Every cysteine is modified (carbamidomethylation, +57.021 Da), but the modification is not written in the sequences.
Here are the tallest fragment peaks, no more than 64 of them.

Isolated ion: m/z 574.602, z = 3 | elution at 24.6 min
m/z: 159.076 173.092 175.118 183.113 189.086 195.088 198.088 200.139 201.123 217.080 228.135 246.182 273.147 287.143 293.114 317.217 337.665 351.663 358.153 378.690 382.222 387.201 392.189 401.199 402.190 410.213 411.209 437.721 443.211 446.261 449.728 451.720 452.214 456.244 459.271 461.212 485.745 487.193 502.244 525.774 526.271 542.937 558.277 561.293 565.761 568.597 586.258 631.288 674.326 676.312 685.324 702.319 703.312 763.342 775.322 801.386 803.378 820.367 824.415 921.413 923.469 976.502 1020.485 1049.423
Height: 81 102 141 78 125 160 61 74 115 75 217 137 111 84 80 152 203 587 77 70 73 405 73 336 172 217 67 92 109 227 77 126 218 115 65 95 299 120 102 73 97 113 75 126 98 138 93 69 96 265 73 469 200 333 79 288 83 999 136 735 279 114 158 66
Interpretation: SKGHYEVTGSDDEAVK (almost certain, 99%)
Chemical formula: C72H112N20O29; Matched intensity: 60%; Bonds covered: 11 of 15
Peak assignments: internal TG (159.076), internal VT-H2O (183.113), internal GH (195.088), internal VT (201.123), y2 (246.182), b5^2+ (287.143), internal YE (293.114), y3 (317.217), b6^2+ (351.663), internal GHY (358.153), a4 (382.222), b7-H2O^2+ (392.189), b7^2+ (401.199), b4 (410.213), b8-NH3^2+ (443.211), y4 (446.261), b8^2+ (451.720), y9^2+ (461.212), internal GHYE (487.193), y5 (561.293), prec-H2O^3+ (568.597), a6 (674.326), y6 (676.312), b6 (702.319), y7 (763.342), b7 (801.386), y8 (820.367), y9 (921.413), y10 (1020.485)

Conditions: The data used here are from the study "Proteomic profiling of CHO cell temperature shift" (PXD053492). The sample originates from Cricetulus griseus. Conditions of this sample: strain: CHO-K1 (monoclonal antibody producing); material: cells; medium: SFM-II; treatment: temperature shift to 31 °C. Peptides were generated by digestion with trypsin. Fragmentation: HCD; instrument: Orbitrap Eclipse.